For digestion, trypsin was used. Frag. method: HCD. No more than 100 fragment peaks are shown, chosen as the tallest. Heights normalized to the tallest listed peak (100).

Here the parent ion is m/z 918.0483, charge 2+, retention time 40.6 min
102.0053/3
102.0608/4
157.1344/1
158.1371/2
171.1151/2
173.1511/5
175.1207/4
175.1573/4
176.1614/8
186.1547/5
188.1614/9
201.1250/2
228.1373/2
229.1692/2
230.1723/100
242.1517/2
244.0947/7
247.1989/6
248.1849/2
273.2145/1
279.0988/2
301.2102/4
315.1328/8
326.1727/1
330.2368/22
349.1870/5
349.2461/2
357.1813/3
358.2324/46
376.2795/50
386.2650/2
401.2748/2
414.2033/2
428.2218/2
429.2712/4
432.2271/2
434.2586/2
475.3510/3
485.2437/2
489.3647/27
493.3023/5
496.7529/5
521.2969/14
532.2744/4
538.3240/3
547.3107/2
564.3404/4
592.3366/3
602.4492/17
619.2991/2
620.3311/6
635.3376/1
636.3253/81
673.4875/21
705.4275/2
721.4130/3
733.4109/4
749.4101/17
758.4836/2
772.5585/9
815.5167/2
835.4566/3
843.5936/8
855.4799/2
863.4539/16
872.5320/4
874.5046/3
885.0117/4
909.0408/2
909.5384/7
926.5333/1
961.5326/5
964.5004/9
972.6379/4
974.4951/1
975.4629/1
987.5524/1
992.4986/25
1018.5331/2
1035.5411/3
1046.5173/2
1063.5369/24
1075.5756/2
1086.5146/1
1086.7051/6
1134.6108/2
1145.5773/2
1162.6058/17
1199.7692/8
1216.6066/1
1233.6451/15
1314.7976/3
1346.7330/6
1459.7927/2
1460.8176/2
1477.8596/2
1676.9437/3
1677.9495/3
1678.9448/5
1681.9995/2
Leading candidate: (tmt)-QYDINEAVALLK(tmt)
Confidence in the match: 99%
Next best: none close
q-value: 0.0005
Observed mass: 1834.082 Da
Stretches of unproven order: none
Peak identities: 171.12 (int AV), 228.14 (int IN), 230.17 (whole tag), 242.15 (int AVA), 244.09 (int NE), 279.10 (int YD), 315.13 (int NEA), 330.24 (a1), 357.18 (int INE), 358.23 (b1), 376.28 (y1), 414.20 (int NEAV), 489.36 (y2), 493.30 (a2), 521.30 (b2), 602.45 (y3), 619.30 (b3-17), 636.33 (b3), 673.49 (y4), 721.41 (a4), 749.41 (b4), 772.56 (y5), 835.46 (a5), 843.59 (y6), 863.45 (b5), 909.04 (precursor-18(2+)), 909.54 (precursor-17(2+)), 964.50 (a6), 972.64 (y7), 974.50 (b6-18), 975.46 (b6-17), 992.50 (b6), 1035.54 (a7), 1046.52 (b7-17), 1063.54 (b7), 1134.61 (a8), 1145.58 (b8-17), 1162.61 (b8), 1199.77 (y9), 1216.61 (b9-17), 1233.65 (b9), 1314.80 (y10), 1346.73 (b10), 1477.86 (y11)